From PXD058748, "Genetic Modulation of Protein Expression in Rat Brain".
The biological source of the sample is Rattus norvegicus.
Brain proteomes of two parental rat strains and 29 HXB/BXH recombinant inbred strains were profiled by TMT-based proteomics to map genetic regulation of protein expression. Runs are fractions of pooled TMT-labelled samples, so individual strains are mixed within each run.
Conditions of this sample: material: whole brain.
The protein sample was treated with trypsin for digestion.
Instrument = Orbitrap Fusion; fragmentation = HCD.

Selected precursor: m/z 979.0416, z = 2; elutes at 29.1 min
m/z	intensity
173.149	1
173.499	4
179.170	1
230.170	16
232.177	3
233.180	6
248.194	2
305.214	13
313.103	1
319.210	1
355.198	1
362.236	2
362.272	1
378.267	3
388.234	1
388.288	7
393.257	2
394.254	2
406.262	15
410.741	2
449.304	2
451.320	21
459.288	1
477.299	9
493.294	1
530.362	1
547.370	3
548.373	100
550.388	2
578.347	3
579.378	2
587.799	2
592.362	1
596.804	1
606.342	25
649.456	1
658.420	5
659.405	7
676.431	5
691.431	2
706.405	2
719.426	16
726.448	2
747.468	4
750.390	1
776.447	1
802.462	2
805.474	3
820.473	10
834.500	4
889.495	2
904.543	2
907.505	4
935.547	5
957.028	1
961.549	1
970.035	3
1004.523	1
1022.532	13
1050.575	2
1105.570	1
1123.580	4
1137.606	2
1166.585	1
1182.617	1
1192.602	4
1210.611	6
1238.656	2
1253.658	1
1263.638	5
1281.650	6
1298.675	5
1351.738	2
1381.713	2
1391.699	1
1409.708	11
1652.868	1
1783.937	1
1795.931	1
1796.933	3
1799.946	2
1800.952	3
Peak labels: 451.320: y1 +K[TMTpro] | 548.373: y2 +P | 676.431: y3 +Q | 747.468: y4 +A | 834.500: y5 +S | 935.547: y6 +T | 1050.575: y7 +D | 1137.606: y8 +S | 1238.656: y9 +T | 1351.738: y10 +L | 406.262: b1 +[TMTpro]-T | 477.299: b2 +A | 606.342: b3 +E | 719.426: b4 +L | 820.473: b5 +T | 907.505: b6 +S | 1022.532: b7 +D | 1123.580: b8 +T | 1210.611: b9 +S | 1281.650: b10 +A | 1409.708: b11 +Q | 530.362: y2-H2O | 658.420: y3-H2O | 659.405: y3-NH3 | 459.288: b2-H2O | 802.462: b5-H2O | 889.495: b6-H2O | 1004.523: b7-H2O | 1105.570: b8-H2O | 1192.602: b9-H2O | 1263.638: b10-H2O | 1391.699: b11-H2O | 378.267: a1 | 449.304: a2 | 578.347: a3 | 691.431: a4 | 1182.617: a9 | 1253.658: a10 | 1381.713: a11 | 970.035: p-H2O 2+ | 305.214: cleaved tag
Ranking:
- [TMTpro]-TAELTSDTSAQPK[TMTpro]: 99%
Error: +1.3 ppm; Share of listed intensity explained: 77%; Stretches of unproven order: none